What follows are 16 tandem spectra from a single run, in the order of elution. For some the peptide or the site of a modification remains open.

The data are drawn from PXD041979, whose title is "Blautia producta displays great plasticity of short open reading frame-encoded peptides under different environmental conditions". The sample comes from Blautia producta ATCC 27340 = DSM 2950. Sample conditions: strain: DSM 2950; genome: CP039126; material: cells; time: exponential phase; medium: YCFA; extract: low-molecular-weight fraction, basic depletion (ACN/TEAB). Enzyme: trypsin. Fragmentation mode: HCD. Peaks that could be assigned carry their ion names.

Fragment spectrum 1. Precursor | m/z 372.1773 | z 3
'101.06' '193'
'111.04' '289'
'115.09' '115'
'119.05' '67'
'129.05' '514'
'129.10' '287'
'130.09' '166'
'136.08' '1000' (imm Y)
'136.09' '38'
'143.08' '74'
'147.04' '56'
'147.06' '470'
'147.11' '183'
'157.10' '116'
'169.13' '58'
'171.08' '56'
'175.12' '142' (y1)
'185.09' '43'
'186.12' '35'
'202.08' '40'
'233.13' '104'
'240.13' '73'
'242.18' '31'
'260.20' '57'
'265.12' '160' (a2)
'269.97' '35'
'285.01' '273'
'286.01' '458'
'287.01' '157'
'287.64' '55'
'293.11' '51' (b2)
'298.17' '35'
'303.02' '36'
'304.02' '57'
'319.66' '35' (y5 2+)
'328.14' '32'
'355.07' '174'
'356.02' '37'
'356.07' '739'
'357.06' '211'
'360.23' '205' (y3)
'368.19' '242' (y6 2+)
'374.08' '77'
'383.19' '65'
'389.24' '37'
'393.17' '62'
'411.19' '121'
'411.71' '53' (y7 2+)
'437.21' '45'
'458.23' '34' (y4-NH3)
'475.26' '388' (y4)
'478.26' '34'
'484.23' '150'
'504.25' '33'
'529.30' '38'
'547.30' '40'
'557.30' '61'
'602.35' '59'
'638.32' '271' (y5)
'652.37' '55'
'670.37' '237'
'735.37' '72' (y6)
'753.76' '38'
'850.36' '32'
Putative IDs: {"YESPYN(deam)GKR": "99%"}
Precursor mass error: +0.9 ppm

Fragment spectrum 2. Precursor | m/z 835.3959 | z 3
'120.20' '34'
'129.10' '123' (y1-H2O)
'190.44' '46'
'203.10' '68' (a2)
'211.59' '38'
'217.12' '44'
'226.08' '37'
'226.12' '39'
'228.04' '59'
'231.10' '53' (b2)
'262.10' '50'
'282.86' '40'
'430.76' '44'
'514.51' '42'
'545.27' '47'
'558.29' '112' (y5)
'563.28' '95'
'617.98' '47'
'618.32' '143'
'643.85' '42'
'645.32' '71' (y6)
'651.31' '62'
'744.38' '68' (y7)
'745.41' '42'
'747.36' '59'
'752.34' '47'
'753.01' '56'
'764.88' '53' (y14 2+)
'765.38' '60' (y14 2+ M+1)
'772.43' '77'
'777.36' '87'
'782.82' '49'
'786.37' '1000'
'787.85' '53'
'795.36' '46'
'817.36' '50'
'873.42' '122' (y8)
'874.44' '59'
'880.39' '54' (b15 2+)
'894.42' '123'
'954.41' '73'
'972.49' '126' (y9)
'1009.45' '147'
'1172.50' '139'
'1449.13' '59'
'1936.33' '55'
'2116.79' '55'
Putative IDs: {"TEEKENEN(deam)GEKEIVEVSPAQDK as its M+1 isotope": "80%", "TEEKEN(deam)ENGEKEIVEVSPAQDK as its M+1 isotope": "10%"}

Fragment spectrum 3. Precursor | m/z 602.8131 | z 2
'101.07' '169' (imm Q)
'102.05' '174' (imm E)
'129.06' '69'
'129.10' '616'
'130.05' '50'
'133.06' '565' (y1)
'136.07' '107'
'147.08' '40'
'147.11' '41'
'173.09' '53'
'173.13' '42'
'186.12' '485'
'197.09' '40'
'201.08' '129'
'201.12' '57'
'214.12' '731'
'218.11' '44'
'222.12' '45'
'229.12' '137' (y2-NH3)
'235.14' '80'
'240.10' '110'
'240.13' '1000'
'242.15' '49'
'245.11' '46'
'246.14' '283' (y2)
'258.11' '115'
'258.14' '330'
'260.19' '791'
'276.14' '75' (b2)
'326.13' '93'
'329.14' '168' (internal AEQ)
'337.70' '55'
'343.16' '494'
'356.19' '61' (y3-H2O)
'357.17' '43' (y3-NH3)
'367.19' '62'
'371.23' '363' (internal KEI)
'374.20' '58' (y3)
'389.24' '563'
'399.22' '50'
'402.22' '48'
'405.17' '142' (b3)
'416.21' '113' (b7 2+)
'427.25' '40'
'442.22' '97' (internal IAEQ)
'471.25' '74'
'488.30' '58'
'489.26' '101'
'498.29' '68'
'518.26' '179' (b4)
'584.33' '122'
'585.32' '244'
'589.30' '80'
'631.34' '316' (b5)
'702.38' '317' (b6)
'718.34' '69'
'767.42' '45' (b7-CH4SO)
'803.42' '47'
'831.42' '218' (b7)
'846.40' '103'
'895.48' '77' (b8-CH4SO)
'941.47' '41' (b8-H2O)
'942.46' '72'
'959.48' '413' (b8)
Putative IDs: {"M(ox)KEIIAEQLN": "99%"}
Precursor mass error: -4.4 ppm
Termini: one end was not made by the enzyme

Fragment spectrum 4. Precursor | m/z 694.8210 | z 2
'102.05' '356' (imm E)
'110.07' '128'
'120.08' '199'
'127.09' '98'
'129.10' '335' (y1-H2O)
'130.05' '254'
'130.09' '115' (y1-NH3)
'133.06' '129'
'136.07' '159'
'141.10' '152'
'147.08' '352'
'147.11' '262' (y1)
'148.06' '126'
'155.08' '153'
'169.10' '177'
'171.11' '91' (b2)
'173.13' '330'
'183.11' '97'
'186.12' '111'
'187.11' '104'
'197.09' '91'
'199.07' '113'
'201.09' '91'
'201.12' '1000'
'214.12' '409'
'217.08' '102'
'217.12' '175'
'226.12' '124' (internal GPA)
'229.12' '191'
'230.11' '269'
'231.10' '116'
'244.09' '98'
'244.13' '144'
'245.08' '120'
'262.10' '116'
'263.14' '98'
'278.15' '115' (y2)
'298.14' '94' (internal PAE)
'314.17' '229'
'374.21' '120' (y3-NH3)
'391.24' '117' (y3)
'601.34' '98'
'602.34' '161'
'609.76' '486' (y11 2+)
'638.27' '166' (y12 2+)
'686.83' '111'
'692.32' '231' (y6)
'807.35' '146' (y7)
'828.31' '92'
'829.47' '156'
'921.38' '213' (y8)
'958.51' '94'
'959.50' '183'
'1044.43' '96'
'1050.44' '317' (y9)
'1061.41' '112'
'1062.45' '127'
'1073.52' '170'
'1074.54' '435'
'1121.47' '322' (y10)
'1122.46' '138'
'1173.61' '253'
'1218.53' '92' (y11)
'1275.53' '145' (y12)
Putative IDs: {"IGPAENDGEDLMK": "99%"}
Precursor mass error: -1.1 ppm
Termini: one end was not made by the enzyme

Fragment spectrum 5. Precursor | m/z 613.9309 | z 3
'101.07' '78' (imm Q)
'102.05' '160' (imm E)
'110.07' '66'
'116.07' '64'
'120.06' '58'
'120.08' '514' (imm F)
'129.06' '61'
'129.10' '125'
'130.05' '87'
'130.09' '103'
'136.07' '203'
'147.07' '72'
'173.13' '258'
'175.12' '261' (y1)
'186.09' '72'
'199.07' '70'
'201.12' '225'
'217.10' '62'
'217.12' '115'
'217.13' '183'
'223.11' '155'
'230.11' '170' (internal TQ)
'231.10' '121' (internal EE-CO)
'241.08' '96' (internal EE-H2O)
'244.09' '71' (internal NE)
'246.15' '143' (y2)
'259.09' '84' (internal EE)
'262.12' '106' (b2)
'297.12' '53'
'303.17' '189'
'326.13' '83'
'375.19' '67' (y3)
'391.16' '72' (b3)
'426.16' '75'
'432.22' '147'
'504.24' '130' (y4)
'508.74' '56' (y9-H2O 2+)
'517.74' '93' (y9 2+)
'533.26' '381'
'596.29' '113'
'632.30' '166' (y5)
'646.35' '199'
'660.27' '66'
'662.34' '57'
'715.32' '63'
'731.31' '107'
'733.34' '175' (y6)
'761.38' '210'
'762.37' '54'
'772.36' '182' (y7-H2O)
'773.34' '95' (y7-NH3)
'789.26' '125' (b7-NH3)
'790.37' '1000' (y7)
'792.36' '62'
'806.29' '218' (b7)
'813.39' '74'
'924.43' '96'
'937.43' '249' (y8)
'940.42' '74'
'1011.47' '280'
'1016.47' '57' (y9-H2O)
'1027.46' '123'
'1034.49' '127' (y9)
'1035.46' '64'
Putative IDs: {"FNEEN(deam)GNPFGTQEEAR": "85%", "FNEENGN(deam)PFGTQEEAR": "5%"}
Precursor mass error: +0.1 ppm

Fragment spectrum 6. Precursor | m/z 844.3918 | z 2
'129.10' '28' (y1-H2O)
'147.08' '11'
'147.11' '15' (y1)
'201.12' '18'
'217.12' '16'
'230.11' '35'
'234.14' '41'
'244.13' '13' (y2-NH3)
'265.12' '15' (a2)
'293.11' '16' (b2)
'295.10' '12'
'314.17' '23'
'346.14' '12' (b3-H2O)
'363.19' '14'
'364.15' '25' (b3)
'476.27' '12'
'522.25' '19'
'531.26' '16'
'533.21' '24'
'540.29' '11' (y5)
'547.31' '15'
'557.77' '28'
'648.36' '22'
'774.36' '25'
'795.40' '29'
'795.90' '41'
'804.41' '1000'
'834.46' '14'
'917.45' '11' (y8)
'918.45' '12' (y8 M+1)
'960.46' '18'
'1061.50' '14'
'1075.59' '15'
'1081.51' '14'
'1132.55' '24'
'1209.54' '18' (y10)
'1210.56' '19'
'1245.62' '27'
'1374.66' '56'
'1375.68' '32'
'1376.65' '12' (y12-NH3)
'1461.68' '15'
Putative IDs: {"EYAIEYTFEAAHNK as its M+2 isotope": "85%", "anything else": "15%"}

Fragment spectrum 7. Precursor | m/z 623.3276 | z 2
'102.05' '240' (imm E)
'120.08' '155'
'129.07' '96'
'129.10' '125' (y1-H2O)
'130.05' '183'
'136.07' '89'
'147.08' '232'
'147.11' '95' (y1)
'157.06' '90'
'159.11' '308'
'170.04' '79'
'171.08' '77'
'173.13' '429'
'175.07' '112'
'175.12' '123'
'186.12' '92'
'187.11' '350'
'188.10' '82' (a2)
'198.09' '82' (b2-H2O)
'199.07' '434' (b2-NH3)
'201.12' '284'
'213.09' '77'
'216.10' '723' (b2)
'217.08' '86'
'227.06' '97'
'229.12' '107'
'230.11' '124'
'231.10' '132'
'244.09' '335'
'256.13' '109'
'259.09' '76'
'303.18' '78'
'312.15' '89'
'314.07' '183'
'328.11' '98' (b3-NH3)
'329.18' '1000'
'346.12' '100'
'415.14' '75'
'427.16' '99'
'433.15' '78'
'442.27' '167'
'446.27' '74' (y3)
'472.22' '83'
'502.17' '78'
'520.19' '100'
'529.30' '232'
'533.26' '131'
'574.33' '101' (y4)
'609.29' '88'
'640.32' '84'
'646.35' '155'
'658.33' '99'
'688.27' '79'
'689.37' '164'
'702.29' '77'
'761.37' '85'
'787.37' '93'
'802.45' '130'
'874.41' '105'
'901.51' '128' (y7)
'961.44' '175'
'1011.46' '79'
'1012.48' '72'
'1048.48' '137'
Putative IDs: {"NTEVLN(deam)QWLK": "95%"}
Precursor mass error: +0.4 ppm

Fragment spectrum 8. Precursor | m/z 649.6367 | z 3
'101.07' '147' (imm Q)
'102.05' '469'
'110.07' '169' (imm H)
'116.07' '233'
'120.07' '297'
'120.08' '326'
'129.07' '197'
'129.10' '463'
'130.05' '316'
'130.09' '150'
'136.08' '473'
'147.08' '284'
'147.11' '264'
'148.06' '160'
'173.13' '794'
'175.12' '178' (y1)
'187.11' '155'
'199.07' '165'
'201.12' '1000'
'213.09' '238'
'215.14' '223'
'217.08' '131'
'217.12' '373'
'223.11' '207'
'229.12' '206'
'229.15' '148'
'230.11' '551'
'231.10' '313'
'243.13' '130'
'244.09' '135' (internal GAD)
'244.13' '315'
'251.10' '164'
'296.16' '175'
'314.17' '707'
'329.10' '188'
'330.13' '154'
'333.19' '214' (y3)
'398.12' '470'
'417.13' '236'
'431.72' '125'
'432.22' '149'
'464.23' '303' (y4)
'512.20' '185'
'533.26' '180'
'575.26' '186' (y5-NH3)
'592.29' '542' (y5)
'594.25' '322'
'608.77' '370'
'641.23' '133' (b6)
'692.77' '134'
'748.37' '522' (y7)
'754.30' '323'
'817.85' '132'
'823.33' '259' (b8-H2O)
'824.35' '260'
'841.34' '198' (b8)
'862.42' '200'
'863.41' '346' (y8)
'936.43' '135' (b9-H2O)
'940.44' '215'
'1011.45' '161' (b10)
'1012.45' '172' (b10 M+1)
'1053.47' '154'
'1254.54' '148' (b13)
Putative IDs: {"ADMDHALSLGADGVQMGTR as its M+2 isotope": "99%"}

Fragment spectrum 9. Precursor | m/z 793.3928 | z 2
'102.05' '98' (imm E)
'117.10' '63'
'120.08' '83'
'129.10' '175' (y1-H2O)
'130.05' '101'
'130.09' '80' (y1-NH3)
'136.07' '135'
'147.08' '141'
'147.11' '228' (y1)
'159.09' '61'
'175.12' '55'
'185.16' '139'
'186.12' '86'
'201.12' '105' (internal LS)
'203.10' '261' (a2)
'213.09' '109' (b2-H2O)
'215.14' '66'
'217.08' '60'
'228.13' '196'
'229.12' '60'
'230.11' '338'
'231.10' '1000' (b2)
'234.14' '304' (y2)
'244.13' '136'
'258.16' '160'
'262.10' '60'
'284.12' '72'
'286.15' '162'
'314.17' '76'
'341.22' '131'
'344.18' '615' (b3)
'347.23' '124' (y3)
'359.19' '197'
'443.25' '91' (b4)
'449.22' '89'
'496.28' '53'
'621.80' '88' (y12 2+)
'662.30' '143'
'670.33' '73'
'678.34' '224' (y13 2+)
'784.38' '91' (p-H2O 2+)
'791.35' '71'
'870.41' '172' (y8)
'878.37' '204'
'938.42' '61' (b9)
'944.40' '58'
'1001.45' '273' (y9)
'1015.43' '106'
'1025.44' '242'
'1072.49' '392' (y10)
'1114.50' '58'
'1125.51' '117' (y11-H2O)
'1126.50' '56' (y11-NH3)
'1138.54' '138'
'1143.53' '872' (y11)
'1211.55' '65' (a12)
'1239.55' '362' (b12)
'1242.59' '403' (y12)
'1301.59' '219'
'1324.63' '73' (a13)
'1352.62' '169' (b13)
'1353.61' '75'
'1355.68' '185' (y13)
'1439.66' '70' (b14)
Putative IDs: {"TELVAAMAEATELSK and a sodium ion in place of a proton (+21.982 Da), position not fixed by the fragments": "90%"}

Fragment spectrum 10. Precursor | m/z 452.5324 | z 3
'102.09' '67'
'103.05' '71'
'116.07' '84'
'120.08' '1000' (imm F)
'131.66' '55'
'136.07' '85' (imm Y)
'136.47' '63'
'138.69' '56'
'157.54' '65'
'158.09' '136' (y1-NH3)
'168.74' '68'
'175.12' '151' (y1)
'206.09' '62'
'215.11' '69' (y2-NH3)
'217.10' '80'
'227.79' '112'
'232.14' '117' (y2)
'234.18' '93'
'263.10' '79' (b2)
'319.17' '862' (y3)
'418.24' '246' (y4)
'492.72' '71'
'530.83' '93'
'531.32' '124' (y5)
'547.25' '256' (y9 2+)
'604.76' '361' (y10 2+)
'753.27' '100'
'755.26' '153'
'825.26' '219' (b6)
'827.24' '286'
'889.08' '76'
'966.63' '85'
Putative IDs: {"FDYDFDLVSGR plus a sodium ion in place of a proton (+21.982 Da), site not determined": "90%"}

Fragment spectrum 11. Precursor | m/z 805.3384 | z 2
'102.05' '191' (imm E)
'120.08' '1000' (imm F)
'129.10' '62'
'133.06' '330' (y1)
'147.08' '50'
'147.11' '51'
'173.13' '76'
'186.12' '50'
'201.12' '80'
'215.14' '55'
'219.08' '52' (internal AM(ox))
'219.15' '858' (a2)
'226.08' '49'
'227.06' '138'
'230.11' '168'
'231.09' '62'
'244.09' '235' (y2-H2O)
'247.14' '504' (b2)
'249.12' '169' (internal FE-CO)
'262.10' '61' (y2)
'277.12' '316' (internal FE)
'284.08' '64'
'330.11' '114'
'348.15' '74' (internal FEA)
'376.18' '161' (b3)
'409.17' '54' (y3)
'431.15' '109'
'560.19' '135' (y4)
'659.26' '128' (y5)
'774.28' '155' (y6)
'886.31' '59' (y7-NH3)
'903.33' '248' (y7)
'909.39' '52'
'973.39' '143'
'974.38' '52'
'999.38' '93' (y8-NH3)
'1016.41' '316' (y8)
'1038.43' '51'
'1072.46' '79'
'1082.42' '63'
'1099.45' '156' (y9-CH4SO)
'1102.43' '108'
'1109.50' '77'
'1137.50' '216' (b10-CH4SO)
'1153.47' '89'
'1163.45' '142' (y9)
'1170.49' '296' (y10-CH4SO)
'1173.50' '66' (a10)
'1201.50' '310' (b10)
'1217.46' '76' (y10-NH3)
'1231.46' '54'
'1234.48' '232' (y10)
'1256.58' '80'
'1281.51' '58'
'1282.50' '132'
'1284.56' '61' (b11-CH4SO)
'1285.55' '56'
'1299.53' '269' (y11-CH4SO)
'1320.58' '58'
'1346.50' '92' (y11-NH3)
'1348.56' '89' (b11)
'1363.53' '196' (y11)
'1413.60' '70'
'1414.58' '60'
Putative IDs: {"VFEAM(ox)LEDVEFEN with a sodium ion in place of a proton (+21.982 Da) (unlocalised)": "90%"}

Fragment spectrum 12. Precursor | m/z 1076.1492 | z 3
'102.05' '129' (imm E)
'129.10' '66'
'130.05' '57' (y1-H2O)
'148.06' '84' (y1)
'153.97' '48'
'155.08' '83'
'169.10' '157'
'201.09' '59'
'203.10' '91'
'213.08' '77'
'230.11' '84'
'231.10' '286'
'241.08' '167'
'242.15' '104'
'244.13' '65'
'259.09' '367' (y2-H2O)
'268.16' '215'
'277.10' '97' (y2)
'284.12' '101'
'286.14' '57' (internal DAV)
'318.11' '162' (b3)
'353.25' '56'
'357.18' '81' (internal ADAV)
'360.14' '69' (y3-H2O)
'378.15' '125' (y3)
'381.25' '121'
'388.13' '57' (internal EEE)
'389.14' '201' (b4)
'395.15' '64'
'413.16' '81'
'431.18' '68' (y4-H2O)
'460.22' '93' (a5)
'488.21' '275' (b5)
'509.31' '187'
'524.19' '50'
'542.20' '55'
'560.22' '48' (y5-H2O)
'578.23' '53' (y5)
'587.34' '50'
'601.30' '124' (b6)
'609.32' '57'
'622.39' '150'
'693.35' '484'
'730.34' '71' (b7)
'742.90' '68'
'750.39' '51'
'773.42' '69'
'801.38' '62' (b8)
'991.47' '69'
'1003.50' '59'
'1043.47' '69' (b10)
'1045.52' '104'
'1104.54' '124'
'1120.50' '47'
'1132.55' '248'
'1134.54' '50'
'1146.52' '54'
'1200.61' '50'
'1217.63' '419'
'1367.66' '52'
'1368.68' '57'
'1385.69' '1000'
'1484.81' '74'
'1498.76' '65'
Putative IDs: {"MADAVIEANQGAAEDSEIFKEAVEEEATEE as its M+1 isotope": "90%"}

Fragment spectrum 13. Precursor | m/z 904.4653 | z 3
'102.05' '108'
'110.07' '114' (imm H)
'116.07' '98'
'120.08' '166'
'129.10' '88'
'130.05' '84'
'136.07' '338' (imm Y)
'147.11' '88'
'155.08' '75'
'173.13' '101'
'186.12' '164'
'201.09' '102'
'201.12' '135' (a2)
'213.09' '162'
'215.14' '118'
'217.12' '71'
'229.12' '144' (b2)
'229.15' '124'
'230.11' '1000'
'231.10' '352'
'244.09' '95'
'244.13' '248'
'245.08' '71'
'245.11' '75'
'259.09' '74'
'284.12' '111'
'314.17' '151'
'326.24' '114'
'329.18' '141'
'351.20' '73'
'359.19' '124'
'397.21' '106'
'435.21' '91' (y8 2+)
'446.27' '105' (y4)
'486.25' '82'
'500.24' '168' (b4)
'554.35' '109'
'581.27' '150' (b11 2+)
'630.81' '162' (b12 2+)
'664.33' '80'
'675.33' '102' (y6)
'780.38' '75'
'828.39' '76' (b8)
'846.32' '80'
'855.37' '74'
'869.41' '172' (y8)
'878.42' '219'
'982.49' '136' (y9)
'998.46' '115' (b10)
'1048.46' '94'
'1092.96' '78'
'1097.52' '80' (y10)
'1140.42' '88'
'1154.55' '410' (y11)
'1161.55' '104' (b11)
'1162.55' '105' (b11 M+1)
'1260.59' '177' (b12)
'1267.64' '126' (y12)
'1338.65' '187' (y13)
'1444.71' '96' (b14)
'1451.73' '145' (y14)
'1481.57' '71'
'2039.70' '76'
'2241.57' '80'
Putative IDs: {"IDRN(deam)GDGVIGYVLAIGDIGHNDSIAR": "85%", "anything else": "15%"}
Precursor mass error: +2.4 ppm

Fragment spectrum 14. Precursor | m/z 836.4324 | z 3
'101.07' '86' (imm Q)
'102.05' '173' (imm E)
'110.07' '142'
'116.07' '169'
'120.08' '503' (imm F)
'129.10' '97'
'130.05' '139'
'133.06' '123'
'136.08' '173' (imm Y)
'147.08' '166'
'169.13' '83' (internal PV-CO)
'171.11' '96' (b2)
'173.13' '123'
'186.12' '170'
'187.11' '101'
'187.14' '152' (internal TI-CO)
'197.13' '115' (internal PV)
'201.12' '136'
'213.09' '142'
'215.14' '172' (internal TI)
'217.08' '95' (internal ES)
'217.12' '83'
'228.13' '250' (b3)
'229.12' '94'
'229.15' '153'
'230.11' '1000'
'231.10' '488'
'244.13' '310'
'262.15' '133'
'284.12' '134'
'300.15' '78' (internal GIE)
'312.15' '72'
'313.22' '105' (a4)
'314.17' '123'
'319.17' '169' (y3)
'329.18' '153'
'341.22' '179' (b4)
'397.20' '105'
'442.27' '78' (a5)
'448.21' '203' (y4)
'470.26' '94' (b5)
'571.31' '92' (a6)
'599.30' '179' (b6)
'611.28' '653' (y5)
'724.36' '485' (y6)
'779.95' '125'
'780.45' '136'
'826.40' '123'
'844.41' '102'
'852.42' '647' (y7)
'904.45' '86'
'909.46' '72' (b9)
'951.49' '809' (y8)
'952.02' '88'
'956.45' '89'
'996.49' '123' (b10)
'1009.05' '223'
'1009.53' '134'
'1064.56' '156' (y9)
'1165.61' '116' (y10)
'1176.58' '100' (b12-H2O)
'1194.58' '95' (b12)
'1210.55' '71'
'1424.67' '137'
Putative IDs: {"GLGIEEPVNSPTFTIVQIYESGR as its M+1 isotope": "99%"}

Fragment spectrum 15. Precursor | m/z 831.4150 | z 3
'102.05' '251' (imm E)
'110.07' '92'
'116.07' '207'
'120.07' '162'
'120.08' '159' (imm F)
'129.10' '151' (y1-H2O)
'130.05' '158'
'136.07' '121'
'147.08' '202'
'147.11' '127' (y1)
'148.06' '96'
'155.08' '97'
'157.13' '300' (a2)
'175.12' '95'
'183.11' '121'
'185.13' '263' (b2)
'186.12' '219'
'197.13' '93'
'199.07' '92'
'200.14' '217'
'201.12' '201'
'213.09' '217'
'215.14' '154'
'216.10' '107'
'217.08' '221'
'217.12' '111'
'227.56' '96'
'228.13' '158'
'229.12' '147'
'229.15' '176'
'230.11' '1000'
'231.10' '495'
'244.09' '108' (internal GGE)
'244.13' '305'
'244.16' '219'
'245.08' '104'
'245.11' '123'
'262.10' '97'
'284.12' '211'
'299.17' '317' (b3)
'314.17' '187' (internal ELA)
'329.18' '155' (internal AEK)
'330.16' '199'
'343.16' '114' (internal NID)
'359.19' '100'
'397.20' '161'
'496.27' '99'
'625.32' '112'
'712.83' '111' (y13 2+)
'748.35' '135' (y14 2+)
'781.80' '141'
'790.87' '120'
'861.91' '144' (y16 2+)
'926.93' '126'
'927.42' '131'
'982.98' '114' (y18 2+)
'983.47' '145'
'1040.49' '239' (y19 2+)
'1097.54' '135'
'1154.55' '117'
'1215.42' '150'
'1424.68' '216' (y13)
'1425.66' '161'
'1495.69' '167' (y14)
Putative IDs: {"ALNIDLENLAGGELAEKFEDAMK as its M+1 isotope": "60%", "ALNIDLEN(deam)LAGGELAEKFEDAMK": "20%", "ALN(deam)IDLENLAGGELAEKFEDAMK": "10%"}
The 1 Da shift has two readings: isotope or deamidation.

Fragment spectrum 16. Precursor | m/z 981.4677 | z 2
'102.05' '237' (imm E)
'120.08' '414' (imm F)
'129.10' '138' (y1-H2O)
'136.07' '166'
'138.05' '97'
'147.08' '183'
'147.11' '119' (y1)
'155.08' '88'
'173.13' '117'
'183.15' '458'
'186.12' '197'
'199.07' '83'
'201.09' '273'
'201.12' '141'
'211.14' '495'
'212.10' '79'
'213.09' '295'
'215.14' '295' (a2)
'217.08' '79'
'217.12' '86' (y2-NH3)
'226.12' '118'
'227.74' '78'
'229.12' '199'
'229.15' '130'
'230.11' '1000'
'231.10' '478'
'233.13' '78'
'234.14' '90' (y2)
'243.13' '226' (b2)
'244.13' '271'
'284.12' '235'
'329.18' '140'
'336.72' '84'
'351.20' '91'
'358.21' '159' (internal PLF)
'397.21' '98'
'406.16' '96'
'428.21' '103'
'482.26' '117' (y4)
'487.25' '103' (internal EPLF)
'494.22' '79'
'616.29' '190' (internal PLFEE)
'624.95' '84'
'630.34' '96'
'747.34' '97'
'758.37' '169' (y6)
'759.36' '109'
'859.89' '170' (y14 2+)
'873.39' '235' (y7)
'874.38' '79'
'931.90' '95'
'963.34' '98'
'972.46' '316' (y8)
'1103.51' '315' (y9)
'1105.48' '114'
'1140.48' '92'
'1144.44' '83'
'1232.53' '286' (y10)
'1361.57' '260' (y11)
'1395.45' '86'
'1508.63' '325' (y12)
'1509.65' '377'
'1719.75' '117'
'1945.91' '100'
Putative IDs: {"IEPLFEEMVDFETFSK as its M+1 isotope": "99%"}